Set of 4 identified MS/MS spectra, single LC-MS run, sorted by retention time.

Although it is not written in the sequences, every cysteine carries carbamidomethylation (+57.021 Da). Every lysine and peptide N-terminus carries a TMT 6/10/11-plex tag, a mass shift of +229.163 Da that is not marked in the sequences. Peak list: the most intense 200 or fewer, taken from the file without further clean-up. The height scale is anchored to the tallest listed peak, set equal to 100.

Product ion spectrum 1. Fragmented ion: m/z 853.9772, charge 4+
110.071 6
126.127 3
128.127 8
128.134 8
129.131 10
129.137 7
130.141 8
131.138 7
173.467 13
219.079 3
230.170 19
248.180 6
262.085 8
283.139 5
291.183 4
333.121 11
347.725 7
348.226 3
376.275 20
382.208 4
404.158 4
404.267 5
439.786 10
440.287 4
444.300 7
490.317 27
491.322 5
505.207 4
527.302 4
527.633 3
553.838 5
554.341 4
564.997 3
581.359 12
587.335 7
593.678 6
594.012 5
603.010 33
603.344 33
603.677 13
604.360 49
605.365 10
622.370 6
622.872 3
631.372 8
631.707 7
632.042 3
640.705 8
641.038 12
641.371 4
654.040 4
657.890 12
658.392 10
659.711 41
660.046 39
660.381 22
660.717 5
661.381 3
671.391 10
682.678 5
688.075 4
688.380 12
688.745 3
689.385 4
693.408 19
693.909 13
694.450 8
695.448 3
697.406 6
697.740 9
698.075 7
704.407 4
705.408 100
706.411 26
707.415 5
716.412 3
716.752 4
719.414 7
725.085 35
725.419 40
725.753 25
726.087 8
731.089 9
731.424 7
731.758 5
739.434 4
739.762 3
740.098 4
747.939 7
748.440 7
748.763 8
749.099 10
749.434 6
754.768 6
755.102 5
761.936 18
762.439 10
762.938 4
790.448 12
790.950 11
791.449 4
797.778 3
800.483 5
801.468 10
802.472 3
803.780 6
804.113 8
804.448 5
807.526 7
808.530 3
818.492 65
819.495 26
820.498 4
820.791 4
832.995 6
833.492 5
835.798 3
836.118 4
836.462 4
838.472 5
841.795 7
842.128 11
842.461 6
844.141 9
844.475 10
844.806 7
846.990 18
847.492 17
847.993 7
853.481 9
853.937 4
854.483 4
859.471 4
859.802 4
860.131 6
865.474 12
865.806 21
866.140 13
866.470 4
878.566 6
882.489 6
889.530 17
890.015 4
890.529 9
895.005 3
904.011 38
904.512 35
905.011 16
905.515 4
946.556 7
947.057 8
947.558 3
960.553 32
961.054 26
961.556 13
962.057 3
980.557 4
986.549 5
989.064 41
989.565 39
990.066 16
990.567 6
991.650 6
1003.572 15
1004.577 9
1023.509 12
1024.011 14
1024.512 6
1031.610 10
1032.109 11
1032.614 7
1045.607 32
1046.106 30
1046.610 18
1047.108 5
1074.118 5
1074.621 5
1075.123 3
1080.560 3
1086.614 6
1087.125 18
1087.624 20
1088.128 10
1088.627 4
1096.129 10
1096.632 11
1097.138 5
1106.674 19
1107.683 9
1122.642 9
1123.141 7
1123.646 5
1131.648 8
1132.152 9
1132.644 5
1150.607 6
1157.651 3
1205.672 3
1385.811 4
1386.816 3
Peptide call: TIHILAIDHAAHGLNIGLTAM[Oxidation]NALTNNK as its M+1 isotope
Reliability: 99%
Bond coverage: 26 of 27 | Precursor neutral mass: 3411.880 Da (M+1 peak) | Residues the ladder does not order: T1-I2
Peak assignments:
mz,ion
705.408,y4
818.492,y5
604.360,y3
659.711,b17³⁺
989.064,b17²⁺
989.565,b17²⁺ 13C
660.046,b17³⁺ 13C
904.011,b15²⁺
904.512,b15²⁺ 13C
603.010,b15³⁺
603.344,b15³⁺ 13C
960.553,b16²⁺
1045.607,b18²⁺
1046.106,b18²⁺ 13C
490.317,y2
706.411,y4 13C
819.495,y5 13C
961.054,b16²⁺ 13C
660.381,b17³⁺ 13C2
865.806,b23³⁺ 13C
1087.624,b19-H2O²⁺ 13C
376.275,y1
230.170,tag ion
1106.674,b8
693.408,b11²⁺
1087.125,b19-H2O²⁺
761.936,b12²⁺
1046.610,b18²⁺ 13C2
846.990,b14²⁺
847.492,b14²⁺ 13C
889.530,y6
990.066,b17²⁺ 13C2
905.011,b15²⁺ 13C2
1003.572,y7
693.909,b11²⁺ 13C
603.677,b15³⁺ 13C2
866.140,b23³⁺ 13C2
961.556,b16²⁺ 13C2
865.474,b23³⁺
790.448,b13²⁺
641.038,b16³⁺ 13C
581.359,b3
688.380,y4-NH3
657.890,b10²⁺
842.128,b22³⁺ 13C
333.121,internal AM[Oxidation]N
790.950,b13²⁺ 13C
1096.632,b19²⁺ 13C
762.439,b12²⁺ 13C
658.392,b10²⁺ 13C
605.365,y3 13C
801.468,y5-NH3
1088.128,b19-H2O²⁺ 13C2
129.131,reporter ion
1096.129,b19²⁺
439.786,b6²⁺
1122.642,b20-H2O²⁺
731.089,b19³⁺
1132.152,b20²⁺ 13C
1107.683,b8 13C
697.740,b18³⁺ 13C
1004.577,y7 13C
890.529,y6 13C
1131.648,b20²⁺
640.705,b16³⁺
128.127,reporter ion
694.450,b4
262.085,internal M[Oxidation]N
128.134,reporter ion
804.113,b21³⁺ 13C
130.141,reporter ion
129.137,reporter ion
731.424,b19³⁺ 13C
841.795,b22³⁺
587.335,y3-NH3
807.526,b5
444.300,b2
1123.141,b20-H2O²⁺ 13C
131.138,reporter ion
347.725,b4²⁺
847.993,b14²⁺ 13C2
698.075,b18³⁺ 13C2
1086.614,y8-CH4SO
990.567,b17²⁺ 13C3
842.461,b22³⁺ 13C2
697.406,b18³⁺
1150.607,y8
110.071,imm(H)
754.768,b20³⁺
991.650,b7
878.566,b6
622.370,b9²⁺
803.780,b21³⁺
800.483,y5-H2O
755.102,b20³⁺ 13C
986.549,y7-NH3
1047.108,b18²⁺ 13C3
553.838,b8²⁺
707.415,y4 13C2
1097.138,b19²⁺ 13C2
731.758,b19³⁺ 13C2
1123.646,b20-H2O²⁺ 13C2
491.322,y2 13C
404.267,b5²⁺
804.448,b21³⁺ 13C2
660.717,b17³⁺ 13C3
404.158,internal AM[Oxidation]NA
762.938,b12²⁺ 13C2
527.302,b13³⁺
791.449,b13²⁺ 13C2
905.515,b15²⁺ 13C3
291.183,b3²⁺
641.371,b16³⁺ 13C2
1385.811,b11
440.287,b6²⁺ 13C
1088.627,b19-H2O²⁺ 13C3
866.470,b23³⁺ 13C3
980.557,b17-NH3²⁺
554.341,b8²⁺ 13C
820.498,y5 13C2
689.385,y4-NH3 13C
564.997,b14³⁺
527.633,b13³⁺ 13C
622.872,b9²⁺ 13C
802.472,y5-NH3 13C
126.127,reporter ion
1386.816,b11 13C
1157.651,y9-CH4SO
695.448,b4 13C
895.005,b15-H2O²⁺
219.079,internal AM[Oxidation]
962.057,b16²⁺ 13C3
808.530,b5 13C
348.226,b4²⁺ 13C

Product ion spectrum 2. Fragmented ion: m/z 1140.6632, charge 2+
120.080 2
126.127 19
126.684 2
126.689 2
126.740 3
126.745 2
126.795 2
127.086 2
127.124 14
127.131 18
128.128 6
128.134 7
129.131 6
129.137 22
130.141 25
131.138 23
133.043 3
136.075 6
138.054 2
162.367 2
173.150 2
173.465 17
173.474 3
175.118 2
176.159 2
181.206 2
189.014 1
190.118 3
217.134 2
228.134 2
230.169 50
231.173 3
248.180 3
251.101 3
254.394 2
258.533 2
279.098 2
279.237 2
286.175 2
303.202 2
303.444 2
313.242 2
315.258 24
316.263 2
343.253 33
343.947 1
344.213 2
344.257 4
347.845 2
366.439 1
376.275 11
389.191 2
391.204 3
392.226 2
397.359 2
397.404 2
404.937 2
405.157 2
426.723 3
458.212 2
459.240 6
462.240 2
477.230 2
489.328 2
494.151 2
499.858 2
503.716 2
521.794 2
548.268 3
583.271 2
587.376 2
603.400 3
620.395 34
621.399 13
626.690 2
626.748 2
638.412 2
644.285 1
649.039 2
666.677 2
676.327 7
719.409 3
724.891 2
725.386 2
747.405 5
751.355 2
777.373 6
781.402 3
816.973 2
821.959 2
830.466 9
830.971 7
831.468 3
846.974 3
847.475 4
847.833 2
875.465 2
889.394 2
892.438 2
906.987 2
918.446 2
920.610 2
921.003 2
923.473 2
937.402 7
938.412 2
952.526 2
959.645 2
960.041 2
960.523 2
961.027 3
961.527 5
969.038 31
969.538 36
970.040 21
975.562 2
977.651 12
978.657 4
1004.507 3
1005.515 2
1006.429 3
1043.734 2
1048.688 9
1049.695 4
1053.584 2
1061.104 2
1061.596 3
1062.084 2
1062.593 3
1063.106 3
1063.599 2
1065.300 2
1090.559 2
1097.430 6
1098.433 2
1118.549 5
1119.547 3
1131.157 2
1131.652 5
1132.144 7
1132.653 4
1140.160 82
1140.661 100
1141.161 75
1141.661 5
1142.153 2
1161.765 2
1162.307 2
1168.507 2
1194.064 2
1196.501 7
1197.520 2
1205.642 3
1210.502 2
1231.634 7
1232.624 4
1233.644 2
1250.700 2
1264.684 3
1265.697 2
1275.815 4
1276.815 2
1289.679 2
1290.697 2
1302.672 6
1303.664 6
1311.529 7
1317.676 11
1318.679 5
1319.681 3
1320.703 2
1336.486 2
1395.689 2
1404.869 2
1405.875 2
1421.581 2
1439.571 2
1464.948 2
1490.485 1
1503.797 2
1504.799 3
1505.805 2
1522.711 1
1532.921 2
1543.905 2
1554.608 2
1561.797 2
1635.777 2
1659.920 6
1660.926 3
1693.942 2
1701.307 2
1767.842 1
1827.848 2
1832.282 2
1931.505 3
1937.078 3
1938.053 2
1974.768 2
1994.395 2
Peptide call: LPFCQENLAKPFK as its M+1 isotope
Reliability: 99%
Bond coverage: 10 of 12 | Precursor neutral mass: 2279.312 Da (M+1 peak) | Residues the ladder does not order: P2-F3, P11-F12
Peak assignments:
mz,ion
1140.661,p²⁺ 13C
1140.160,p²⁺
1141.161,p²⁺ 13C2
230.169,tag ion
969.538,y12²⁺ 13C
620.395,y3
343.253,b1
969.038,y12²⁺
130.141,reporter ion
315.258,a1
131.138,reporter ion
129.137,reporter ion
970.040,y12²⁺ 13C2
126.127,reporter ion
127.131,reporter ion
127.124,reporter ion
621.399,y3 13C
977.651,y4
376.275,y1
830.466,b10²⁺
1048.688,y5
830.971,b10²⁺ 13C
128.134,reporter ion
1132.144,p-NH3²⁺ 13C
1231.634,b8
1302.672,b9
129.131,reporter ion
128.128,reporter ion
1659.920,b10
1303.664,b9 13C
1131.652,p-NH3²⁺
961.527,y12-NH3²⁺ 13C2
1118.549,b7
747.405,b4
1141.661,p²⁺ 13C3
1049.695,y5 13C
1275.815,y7
978.657,y4 13C
344.257,b1 13C
847.475,y10²⁺ 13C
1132.653,p-NH3²⁺ 13C2
1004.507,b6
831.468,b10²⁺ 13C2
961.027,y12-NH3²⁺ 13C
1660.926,b10 13C
1119.547,b7 13C
1937.078,y12
133.043,imm(C(cam))
231.173,tag ion 13C
719.409,a4
846.974,y10²⁺
1161.765,y6
1404.869,y8
960.523,y12-NH3²⁺
1276.815,y7 13C
875.465,b5
1532.921,y9
405.157,internal PFC
228.134,internal NL
638.412,y7²⁺
587.376,b3
1090.559,a7
952.526,b12²⁺
316.263,a1 13C
1005.515,b6 13C
960.041,y12-H2O²⁺
1405.875,y8 13C
1131.157,p-H2O²⁺
120.080,imm(F)
821.959,b10-NH3²⁺
959.645,y4-H2O

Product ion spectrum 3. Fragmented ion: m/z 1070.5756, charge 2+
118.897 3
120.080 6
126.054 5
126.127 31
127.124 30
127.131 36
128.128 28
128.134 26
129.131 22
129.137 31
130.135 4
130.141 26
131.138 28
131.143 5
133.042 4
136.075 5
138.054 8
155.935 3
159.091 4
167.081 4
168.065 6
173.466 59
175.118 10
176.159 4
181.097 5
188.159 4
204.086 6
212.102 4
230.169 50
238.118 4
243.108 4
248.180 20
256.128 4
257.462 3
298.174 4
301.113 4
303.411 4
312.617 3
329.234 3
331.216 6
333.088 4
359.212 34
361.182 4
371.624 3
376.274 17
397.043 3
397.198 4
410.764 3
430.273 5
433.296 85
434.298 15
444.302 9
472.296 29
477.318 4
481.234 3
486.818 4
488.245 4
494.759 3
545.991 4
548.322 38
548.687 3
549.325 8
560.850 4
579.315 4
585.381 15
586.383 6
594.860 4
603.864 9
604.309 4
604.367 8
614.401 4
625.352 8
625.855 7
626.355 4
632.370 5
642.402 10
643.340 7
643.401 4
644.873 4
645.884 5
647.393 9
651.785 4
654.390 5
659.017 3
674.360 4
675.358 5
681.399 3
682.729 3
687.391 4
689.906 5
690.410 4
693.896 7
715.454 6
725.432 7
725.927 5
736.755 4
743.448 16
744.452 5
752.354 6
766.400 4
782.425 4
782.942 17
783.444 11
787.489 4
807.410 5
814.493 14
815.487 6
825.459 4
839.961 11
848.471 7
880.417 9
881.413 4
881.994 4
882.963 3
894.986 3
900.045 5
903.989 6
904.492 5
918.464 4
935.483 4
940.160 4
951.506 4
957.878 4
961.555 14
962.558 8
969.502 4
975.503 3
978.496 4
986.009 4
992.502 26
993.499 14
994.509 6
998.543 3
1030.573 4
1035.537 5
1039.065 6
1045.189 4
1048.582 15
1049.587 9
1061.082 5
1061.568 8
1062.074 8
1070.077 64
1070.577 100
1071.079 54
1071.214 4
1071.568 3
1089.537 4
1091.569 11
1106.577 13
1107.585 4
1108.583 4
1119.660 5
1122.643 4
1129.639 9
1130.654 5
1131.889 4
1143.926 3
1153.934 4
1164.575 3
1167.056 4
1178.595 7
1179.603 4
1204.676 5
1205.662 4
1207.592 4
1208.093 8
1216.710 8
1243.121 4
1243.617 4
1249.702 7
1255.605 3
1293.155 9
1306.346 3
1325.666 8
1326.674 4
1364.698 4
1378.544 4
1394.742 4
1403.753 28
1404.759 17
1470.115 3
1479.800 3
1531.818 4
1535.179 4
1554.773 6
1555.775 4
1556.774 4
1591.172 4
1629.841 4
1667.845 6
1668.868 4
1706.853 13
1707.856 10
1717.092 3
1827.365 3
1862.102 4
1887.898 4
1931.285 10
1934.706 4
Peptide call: EILGTAFSVGCQVDGK as its M+1 isotope
Reliability: 99%
Bond coverage: 15 of 15 | Precursor neutral mass: 2139.137 Da (M+1 peak) | Residues the ladder does not order: none
Peak assignments:
mz,ion
1070.577,p²⁺ 13C
433.296,y2
1070.077,p²⁺
1071.079,p²⁺ 13C2
230.169,tag ion
548.322,y3
127.131,reporter ion
359.212,b1
126.127,reporter ion
129.137,reporter ion
127.124,reporter ion
472.296,b2
131.138,reporter ion
128.128,reporter ion
130.141,reporter ion
128.134,reporter ion
992.502,y7
129.131,reporter ion
376.274,y1
743.448,b5
585.381,b3
434.298,y2 13C
1048.582,b8
814.493,b6
993.499,y7 13C
961.555,b7
1706.853,b14
1091.569,y8
642.402,b4
1707.856,b14 13C
1049.587,b8 13C
444.302,a2
1129.639,b9-H2O
647.393,y4
1061.568,p-NH3²⁺
1325.666,y10
1062.074,p-NH3²⁺ 13C
962.558,b7 13C
549.325,y3 13C
725.432,b5-H2O
1178.595,y9
586.383,b3 13C
1554.773,y13
1667.845,y14
715.454,a5
331.216,a1
120.080,imm(F)
994.509,y7 13C2
1204.676,b10
744.452,b5 13C
131.143,reporter ion
1061.082,p-H2O²⁺
918.464,y6-NH3
1364.698,b11
130.135,reporter ion
643.401,b4 13C
1326.674,y10 13C
1556.774,y13 13C2
133.042,imm(C(cam))
935.483,y6
1555.775,y13 13C
1030.573,b8-H2O
1179.603,y9 13C

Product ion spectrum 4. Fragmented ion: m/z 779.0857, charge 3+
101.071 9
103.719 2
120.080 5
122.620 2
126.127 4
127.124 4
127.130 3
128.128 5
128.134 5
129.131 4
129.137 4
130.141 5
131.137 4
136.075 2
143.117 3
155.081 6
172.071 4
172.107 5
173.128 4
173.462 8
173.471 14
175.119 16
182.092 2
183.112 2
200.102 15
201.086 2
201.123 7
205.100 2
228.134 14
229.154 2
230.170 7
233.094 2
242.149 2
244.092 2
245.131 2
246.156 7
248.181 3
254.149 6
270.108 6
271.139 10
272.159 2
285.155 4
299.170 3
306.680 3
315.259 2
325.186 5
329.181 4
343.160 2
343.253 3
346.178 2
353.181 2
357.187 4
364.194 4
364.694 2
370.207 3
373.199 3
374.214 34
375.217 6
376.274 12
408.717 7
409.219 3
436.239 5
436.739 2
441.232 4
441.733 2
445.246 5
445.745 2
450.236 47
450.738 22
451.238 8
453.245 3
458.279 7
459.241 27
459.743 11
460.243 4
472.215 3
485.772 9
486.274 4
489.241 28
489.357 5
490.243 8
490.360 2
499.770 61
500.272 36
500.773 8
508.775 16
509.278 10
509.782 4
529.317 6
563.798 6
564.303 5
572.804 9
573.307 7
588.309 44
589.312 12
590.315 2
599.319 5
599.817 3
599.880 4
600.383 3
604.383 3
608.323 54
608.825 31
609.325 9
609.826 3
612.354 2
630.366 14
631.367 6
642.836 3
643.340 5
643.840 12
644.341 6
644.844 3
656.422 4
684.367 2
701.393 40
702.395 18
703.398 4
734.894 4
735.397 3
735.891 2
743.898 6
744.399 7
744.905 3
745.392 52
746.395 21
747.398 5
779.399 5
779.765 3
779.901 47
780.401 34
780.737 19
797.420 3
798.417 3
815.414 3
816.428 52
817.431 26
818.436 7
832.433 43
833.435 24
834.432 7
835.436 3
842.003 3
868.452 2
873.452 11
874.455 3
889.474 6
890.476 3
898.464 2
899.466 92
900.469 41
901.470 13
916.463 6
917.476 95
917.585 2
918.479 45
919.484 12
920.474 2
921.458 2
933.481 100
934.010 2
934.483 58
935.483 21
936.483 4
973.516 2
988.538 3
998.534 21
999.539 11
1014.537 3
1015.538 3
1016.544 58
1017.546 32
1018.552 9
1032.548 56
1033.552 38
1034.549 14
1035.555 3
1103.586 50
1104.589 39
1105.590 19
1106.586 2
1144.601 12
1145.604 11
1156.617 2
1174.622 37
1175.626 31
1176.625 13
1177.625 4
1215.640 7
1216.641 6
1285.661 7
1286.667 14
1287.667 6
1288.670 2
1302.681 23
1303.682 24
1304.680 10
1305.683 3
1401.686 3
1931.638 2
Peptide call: LDATDATVQAAVTM[Oxidation]LVDQAR as its M+1 isotope
Reliability: 90%
Bond coverage: 17 of 19 | Precursor neutral mass: 2334.235 Da (M+1 peak) | Residues the ladder does not order: V12-M14
Peak assignments:
mz,ion
917.476,b7
899.466,b7-H2O
1016.544,b8
816.428,b6
745.392,b5
918.479,b7 13C
588.309,y5
900.469,b7-H2O 13C
701.393,y6
374.214,y3
1017.546,b8 13C
489.241,y4
817.431,b6 13C
746.395,b5 13C
998.534,b8-H2O
702.395,y6 13C
175.119,y1
200.102,internal QA
630.366,b4
228.134,internal VQ
1286.667,b11
901.470,b7-H2O 13C2
1144.601,b9
919.484,b7 13C2
589.312,y5 13C
999.539,b8-H2O 13C
1145.604,b9 13C
271.139,internal QAA
1018.552,b8 13C2
101.071,imm(Q)
490.243,y4 13C
1215.640,b10
230.170,tag ion
458.279,b2
201.123,internal TV
818.436,b6 13C2
246.156,y2
1216.641,b10 13C
529.317,b3
254.149,internal ATV-H2O
1287.667,b11 13C
375.217,y3 13C
631.367,b4 13C
130.141,reporter ion
128.128,reporter ion
128.134,reporter ion
747.398,b5 13C2
172.107,internal QA-CO
173.128,internal TV-CO
126.127,reporter ion
129.137,reporter ion
703.398,y6 13C2
129.131,reporter ion
357.187,y3-NH3
329.181,internal TVQ
127.124,reporter ion
131.137,reporter ion
343.253,b1
127.130,reporter ion
299.170,internal VQA
370.207,internal VQAA
472.215,y4-NH3
343.160,internal VDQ
315.259,a1
183.112,internal TV-H2O
590.315,y5 13C2
272.159,internal ATV
612.354,b4-H2O
244.092,internal DQ
1288.670,b11 13C2
684.367,y6-NH3
242.149,internal AAV

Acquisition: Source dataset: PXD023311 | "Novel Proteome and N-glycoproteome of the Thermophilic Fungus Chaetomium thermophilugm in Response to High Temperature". Taxonomy: Thermochaetoides thermophila. Conditions of this sample: strain: CGMCC 3.17990; material: mycelium; medium: CCM medium; time: 3 days growth; temperature: 30, 50 and 55 °C mixed in one TMT set; fraction: 9. The proteins underwent trypsin digestion. Peptides were fragmented with HCD and the spectra were recorded on Q Exactive Plus.